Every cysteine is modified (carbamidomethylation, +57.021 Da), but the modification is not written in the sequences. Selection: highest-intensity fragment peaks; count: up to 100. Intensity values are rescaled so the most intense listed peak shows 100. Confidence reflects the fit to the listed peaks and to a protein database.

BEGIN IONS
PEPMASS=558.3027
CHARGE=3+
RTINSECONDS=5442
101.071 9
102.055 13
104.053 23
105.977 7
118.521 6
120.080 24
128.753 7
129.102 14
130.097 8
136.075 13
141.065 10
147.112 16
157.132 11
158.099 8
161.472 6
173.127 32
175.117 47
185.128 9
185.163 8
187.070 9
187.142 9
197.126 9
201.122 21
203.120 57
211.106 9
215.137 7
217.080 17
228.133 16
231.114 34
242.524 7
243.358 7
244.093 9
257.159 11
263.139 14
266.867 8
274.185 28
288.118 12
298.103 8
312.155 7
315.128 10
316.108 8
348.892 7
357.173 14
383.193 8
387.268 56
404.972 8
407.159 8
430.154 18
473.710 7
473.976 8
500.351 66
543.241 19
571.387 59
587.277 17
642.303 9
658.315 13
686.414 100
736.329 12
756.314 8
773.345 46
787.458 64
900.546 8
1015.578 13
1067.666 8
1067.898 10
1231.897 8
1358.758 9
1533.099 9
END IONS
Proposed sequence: MVLNEADLTDALLVR
Reliability: 99%
Molecular formula: C72H125N19O24S | Precursor error: -0.2 ppm | Intensity explained: 69% | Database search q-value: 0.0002 | Species: Marchantia polymorpha | Precursor neutral mass: 1671.886 Da | Stretches of unproven order: M1-V2, L3-E5
Assignments:
102.055 imm. E
104.053 imm. M
157.132 internal-AL-CO
175.117 y1
185.128 internal-AL
187.070 internal-AD
187.142 internal-LT-CO
197.126 internal-LT-H2O
203.120 a2
215.137 internal-LT
217.080 internal-TD
228.133 internal-LN
231.114 b2
244.093 internal-NE
257.159 y2-NH3
274.185 y2
288.118 internal-TDA
298.103 internal-EAD-H2O
315.128 internal-NEA
316.108 internal-EAD
357.173 internal-LNE
387.268 y3
430.154 internal-NEAD
500.351 y4
571.387 y5
587.277 b5
658.315 b6
686.414 y6
756.314 b7-NH3
773.345 b7
787.458 y7
900.546 y8
1015.578 y9

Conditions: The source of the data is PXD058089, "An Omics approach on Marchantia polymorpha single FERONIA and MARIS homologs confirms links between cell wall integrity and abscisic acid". Source organism: Marchantia polymorpha. Conditions of this sample: run type: fraction series; material: thallus with rhizoids; pooled conditions: Tak-1, Tak-2, Mpfer-1, Mpmri-1; extract: strong cation exchange fractionation; fraction: SCX fraction 6. For digestion, trypsin was used. Fragmentation was carried out by HCD, with Q Exactive Plus as the instrument.